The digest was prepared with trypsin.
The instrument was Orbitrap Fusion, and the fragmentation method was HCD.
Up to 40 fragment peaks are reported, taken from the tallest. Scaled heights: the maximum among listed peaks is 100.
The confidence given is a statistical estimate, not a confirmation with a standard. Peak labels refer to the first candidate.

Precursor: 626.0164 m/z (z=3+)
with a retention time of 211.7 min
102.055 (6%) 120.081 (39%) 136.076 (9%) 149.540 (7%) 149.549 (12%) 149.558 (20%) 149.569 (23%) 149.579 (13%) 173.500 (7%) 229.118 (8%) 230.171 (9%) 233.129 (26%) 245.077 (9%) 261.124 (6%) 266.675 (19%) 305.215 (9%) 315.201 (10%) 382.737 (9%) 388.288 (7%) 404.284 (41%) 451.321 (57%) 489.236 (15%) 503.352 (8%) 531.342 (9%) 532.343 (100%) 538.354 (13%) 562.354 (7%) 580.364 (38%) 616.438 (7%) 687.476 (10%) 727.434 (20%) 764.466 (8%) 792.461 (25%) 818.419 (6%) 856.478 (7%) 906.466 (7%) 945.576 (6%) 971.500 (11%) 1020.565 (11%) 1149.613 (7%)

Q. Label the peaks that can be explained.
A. 451.32 -> y1, 580.36 -> y2, 727.43 -> y3, 856.48 -> y4, 971.50 -> y5, 404.28 -> b1, 532.34 -> b2, 792.46 -> b4, 1020.57 -> b6, 1149.61 -> b7, 562.35 -> y2-18, 764.47 -> a4, 229.12 -> internal-LD, 233.13 -> internal-PY-28, 245.08 -> internal-DE, 261.12 -> internal-PY, 489.24 -> internal-PYLD, 102.06 -> E immonium, 120.08 -> F immonium, 136.08 -> Y immonium, 305.22 -> intact tag

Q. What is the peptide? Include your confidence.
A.
1) [TMTpro]-VQPYLDEFQ[Deamidated]K[TMTpro]	firm

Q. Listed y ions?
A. y1, y2, y3, y4 and y5.

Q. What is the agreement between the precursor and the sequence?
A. Since the calculated m/z is 626.0164, the error works out to -0.1 ppm.

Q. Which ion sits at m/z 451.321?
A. Peak at m/z 451.321, assigned y1: the last residue (K), charge 1+.

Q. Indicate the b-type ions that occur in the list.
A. b1, b2, b4, b6 and b7.